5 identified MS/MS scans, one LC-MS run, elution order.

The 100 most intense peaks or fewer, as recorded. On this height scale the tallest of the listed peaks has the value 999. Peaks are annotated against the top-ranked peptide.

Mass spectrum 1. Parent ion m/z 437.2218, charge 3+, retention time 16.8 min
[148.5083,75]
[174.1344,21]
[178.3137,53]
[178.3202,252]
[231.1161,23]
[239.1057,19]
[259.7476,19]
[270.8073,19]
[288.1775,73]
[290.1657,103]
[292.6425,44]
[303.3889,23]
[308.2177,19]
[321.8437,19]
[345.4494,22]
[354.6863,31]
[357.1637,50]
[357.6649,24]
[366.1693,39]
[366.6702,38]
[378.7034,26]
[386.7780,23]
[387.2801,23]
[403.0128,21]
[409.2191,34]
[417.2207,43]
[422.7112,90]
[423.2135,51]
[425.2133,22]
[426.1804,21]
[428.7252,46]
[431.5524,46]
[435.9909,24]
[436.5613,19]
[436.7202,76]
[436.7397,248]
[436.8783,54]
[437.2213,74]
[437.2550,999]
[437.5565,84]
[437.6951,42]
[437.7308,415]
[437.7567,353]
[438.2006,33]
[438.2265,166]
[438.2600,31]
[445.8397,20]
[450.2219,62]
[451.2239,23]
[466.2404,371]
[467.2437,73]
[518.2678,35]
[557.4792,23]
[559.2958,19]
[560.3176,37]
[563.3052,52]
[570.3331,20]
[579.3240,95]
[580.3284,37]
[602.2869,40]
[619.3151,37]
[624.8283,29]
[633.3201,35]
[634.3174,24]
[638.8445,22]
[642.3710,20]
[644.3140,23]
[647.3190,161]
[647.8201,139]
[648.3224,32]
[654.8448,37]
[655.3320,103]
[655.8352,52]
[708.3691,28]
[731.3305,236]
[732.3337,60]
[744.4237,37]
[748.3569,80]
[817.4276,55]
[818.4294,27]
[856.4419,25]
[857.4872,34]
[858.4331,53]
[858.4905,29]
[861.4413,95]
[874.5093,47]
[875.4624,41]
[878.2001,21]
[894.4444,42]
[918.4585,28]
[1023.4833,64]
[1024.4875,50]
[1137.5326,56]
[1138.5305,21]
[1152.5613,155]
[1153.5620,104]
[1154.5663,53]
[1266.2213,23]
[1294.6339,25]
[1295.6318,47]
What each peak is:
* 409.2191 = y3
* 466.2404 = y4
* 579.3240 = y5
* 290.1657 = y5++
* 708.3691 = y6
* 354.6863 = y6++
* 450.2219 = z4
* 563.3052 = z5
* 894.4444 = z8
* 1023.4833 = z9
* 1137.5326 = z10
* 602.2869 = b5
* 731.3305 = b6
* 366.1693 = b6++
* 422.7112 = b7++
* 174.1344 = c1
* 288.1775 = c2
* 417.2207 = c3
* 518.2678 = c4
* 619.3151 = c5
* 748.3569 = c6
* 861.4413 = c7
* 918.4585 = c8
* 1152.5613 = c10
* 1024.4875 = z9+H
* 1138.5305 = z10+H
* 292.6425 = b5-H2O++
* 357.1637 = b6-H2O++
* 437.2213 = precursor+++
* 655.3320 = precursor++
* 357.6649 = b6-H2O++ 13C
* 423.2135 = b7++ 13C
* 437.5565 = precursor+++ 13C
* 451.2239 = z4 13C
* 467.2437 = y4 13C
* 580.3284 = y5 13C
* 655.8352 = precursor++ 13C
* 732.3337 = b6 13C
* 1153.5620 = c10 13C
* 1154.5663 = c10 13C2
Candidates: {"RNETTEIGAYR": 0.99}
Chemical formula: C54H88N18O20
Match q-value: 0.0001

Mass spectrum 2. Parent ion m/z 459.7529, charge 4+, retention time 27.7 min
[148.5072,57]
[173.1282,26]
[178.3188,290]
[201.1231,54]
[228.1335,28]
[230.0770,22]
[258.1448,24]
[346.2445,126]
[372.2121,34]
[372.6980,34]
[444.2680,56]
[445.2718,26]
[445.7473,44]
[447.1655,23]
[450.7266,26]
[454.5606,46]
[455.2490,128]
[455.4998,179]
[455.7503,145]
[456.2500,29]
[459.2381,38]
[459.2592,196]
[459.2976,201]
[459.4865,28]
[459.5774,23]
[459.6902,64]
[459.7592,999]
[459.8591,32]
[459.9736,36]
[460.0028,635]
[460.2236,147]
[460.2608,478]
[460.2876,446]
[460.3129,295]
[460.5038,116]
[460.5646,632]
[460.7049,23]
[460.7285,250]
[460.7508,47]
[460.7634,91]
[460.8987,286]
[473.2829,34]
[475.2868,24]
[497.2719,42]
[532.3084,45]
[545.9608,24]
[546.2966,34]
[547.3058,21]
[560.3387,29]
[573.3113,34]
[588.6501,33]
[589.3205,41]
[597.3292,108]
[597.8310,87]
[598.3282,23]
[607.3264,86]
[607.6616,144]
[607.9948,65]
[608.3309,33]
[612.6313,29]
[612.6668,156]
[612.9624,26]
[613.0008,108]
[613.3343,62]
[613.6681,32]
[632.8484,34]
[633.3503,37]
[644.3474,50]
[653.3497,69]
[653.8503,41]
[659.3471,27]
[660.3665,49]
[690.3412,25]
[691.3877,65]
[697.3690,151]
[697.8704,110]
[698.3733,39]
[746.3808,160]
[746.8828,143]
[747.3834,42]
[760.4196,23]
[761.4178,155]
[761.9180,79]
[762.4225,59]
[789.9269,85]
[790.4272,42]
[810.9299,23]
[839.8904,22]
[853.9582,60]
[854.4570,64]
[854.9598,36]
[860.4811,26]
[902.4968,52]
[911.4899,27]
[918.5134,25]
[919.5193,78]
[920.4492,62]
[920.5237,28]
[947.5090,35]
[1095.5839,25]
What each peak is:
* 460.2876 = y4
* 660.3665 = y6
* 497.2719 = y9++
* 545.9608 = y15+++
* 444.2680 = z4
* 573.3113 = z5
* 644.3474 = z6
* 372.2121 = z7++
* 445.7473 = z8++
* 653.3497 = z12++
* 746.3808 = z14++
* 201.1231 = b2
* 258.1448 = b5++
* 372.6980 = b7++
* 346.2445 = c3
* 475.2868 = c4
* 532.3084 = c5
* 761.4178 = c7
* 860.4811 = c8
* 947.5090 = c9
* 632.8484 = c12++
* 697.3690 = c13++
* 789.9269 = c15++
* 853.9582 = c16++
* 173.1282 = a2
* 455.2490 = precursor-H2O++++
* 455.4998 = precursor-NH3++++
* 612.6668 = precursor+++
* 445.2718 = z4 13C
* 455.7503 = precursor-NH3++++ 13C
* 546.2966 = y15+++ 13C
* 613.0008 = precursor+++ 13C
* 613.3343 = precursor+++ 13C2
* 613.6681 = precursor+++ 13C3
* 633.3503 = c12++ 13C
* 653.8503 = z12++ 13C
* 697.8704 = c13++ 13C
* 698.3733 = c13++ 13C2
* 746.8828 = z14++ 13C
* 747.3834 = z14++ 13C2
* 762.4225 = c7 13C
* 790.4272 = c15++ 13C
* 854.4570 = c16++ 13C
* 854.9598 = c16++ 13C2
Candidates: {"SLKEGQTVSFVAEKGQK": 0.99}
Chemical formula: C80H134N22O27
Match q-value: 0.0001

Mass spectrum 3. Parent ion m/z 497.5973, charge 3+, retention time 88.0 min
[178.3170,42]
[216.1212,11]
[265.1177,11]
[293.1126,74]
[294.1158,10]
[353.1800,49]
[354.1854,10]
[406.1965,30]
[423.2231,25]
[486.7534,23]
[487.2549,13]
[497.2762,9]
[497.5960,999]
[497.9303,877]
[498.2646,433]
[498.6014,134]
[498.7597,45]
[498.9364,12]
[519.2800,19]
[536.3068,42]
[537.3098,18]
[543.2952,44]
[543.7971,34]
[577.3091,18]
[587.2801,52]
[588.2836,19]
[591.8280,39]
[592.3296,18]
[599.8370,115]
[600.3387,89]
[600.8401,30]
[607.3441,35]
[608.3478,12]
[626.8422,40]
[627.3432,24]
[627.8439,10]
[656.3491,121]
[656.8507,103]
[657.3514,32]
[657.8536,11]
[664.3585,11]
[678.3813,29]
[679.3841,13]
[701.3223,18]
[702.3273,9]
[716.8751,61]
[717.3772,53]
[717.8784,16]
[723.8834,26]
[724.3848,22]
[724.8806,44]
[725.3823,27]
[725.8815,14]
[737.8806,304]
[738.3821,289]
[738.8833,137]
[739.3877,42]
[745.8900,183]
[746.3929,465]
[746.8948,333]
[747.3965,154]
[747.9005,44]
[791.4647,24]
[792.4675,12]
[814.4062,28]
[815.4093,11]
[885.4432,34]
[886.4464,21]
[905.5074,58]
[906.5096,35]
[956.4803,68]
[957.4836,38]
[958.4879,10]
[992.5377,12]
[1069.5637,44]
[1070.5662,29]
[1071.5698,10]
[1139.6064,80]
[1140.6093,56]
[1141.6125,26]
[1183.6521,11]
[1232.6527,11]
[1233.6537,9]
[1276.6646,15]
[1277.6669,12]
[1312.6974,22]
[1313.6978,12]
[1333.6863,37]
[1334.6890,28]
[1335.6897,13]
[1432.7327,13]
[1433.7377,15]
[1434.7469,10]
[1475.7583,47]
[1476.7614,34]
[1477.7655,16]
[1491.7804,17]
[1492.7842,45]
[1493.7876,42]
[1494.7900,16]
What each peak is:
* 486.7534 = y9++
* 543.2952 = y10++
* 599.8370 = y11++
* 664.3585 = y12++
* 216.1212 = z2
* 353.1800 = z3
* 587.2801 = z5
* 701.3223 = z6
* 814.4062 = z7
* 885.4432 = z8
* 956.4803 = z9
* 1069.5637 = z10
* 591.8280 = z11++
* 656.3491 = z12++
* 293.1126 = b2
* 406.1965 = b3
* 519.2800 = b4
* 423.2231 = c3
* 536.3068 = c4
* 607.3441 = c5
* 678.3813 = c6
* 791.4647 = c7
* 905.5074 = c8
* 992.5377 = c9
* 1139.6064 = c10
* 1276.6646 = c11
* 1333.6863 = c12
* 354.1854 = z3+H
* 588.2836 = z5+H
* 702.3273 = z6+H
* 815.4093 = z7+H
* 886.4464 = z8+H
* 957.4836 = z9+H
* 1070.5662 = z10+H
* 1183.6521 = z11+H
* 1312.6974 = z12+H
* 265.1177 = a2
* 497.5960 = precursor+++
* 745.8900 = precursor++
* 294.1158 = b2 13C
* 487.2549 = y9++ 13C
* 497.9303 = precursor+++ 13C
* 498.2646 = precursor+++ 13C2
* 498.6014 = precursor+++ 13C3
* 537.3098 = c4 13C
* 543.7971 = y10++ 13C
* 592.3296 = z11++ 13C
* 600.3387 = y11++ 13C
* 600.8401 = y11++ 13C2
* 608.3478 = c5 13C
* 656.8507 = z12++ 13C
* 657.3514 = z12++ 13C2
* 657.8536 = z12++ 13C3
* 679.3841 = c6 13C
* 792.4675 = c7 13C
* 906.5096 = c8 13C
* 958.4879 = z9+H 13C
* 1071.5698 = z10+H 13C
* 1140.6093 = c10 13C
* 1141.6125 = c10 13C2
* 1277.6669 = c11 13C
* 1313.6978 = z12+H 13C
* 1334.6890 = c12 13C
* 1335.6897 = c12 13C2
Candidates: {"YEIIAALNSFHGR": 0.99}
Chemical formula: C68H103N19O19
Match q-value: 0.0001

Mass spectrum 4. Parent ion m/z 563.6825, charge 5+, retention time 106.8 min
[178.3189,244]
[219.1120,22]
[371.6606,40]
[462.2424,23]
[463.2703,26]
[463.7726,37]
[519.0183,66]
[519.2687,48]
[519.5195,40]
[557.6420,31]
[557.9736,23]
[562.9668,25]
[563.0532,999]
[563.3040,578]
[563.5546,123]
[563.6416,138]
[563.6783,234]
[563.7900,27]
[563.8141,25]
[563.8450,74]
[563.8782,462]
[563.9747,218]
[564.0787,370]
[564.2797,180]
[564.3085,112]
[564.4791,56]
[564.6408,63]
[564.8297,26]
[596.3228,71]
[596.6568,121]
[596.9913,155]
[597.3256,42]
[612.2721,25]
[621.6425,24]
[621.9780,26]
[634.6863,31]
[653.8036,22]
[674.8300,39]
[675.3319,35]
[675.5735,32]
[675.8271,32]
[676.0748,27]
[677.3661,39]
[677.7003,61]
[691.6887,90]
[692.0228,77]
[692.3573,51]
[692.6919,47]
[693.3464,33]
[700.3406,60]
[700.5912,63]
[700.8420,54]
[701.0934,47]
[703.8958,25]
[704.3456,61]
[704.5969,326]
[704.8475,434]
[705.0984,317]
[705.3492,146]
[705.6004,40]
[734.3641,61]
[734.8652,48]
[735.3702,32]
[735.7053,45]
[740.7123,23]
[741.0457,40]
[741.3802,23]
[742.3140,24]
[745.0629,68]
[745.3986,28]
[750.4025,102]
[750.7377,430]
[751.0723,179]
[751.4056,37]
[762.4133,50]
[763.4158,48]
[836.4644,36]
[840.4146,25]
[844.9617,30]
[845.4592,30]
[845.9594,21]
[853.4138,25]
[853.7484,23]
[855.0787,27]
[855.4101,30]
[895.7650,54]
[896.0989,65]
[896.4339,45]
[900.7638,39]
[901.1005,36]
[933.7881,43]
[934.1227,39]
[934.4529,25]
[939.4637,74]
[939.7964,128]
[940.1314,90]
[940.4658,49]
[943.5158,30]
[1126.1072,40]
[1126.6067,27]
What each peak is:
* 621.6425 = y16+++
* 740.7123 = y19+++
* 674.8300 = z11++
* 742.3140 = b6
* 371.6606 = b6++
* 612.2721 = c5
* 734.3641 = c13++
* 895.7650 = c23+++
* 563.6783 = precursor^5
* 704.3456 = precursor++++
* 621.9780 = y16+++ 13C
* 675.3319 = z11++ 13C
* 734.8652 = c13++ 13C
* 735.3702 = c13++ 13C2
* 741.0457 = y19+++ 13C
* 741.3802 = y19+++ 13C2
* 896.0989 = c23+++ 13C
* 896.4339 = c23+++ 13C2
Candidates: {"VHDDQFPLAEVQALGYHVYYHGQK": 0.90}
Chemical formula: C130H184N34O37
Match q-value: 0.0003

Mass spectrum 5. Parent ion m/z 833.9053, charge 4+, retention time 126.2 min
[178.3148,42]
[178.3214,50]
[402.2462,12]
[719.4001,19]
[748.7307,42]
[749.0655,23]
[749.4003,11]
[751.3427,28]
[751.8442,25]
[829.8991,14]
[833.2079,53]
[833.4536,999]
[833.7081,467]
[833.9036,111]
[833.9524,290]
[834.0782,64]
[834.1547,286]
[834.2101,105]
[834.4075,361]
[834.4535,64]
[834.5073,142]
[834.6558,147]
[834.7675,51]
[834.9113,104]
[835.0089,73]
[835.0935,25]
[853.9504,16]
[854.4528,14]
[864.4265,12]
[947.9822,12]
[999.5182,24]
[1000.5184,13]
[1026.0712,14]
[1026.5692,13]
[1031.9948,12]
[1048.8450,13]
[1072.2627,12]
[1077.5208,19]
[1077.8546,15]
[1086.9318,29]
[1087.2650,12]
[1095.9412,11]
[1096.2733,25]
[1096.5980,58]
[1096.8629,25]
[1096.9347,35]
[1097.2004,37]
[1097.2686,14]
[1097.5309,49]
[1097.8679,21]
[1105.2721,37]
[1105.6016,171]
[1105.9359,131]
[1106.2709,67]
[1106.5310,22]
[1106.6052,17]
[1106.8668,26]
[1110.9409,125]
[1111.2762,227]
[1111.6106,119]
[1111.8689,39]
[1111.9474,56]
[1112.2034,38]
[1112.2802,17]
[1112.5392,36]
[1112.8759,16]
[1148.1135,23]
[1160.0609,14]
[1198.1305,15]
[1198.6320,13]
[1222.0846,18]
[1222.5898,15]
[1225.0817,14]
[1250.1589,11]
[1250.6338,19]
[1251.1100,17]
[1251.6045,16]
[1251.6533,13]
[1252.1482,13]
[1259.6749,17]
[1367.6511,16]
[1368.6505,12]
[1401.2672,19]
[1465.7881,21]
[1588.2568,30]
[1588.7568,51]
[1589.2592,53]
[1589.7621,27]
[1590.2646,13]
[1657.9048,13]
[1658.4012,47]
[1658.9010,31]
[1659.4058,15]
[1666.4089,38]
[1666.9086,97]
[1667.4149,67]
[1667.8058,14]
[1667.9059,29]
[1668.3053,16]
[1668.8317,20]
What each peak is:
* 1031.9948 = z18++
* 1160.0609 = c20++
* 1367.6511 = c24++
* 1588.2568 = c28++
* 833.9036 = precursor++++
* 834.1547 = precursor++++ 13C
* 834.4075 = precursor++++ 13C2
* 834.6558 = precursor++++ 13C3
* 1588.7568 = c28++ 13C
* 1589.2592 = c28++ 13C2
* 1589.7621 = c28++ 13C3
Candidates: {"SSFFDQVTVKDDELQAAYEKETANLAEQR": 0.90}
Chemical formula: C144H222N38O53
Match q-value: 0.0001

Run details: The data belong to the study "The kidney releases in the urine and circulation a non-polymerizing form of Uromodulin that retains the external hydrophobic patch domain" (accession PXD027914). Recorded for this sample: organism: Homo sapiens; method: Orbitrap Fusion Lumos, trypsin digest, EThcD. The protease here was trypsin. MS2 fragmentation method: EThcD.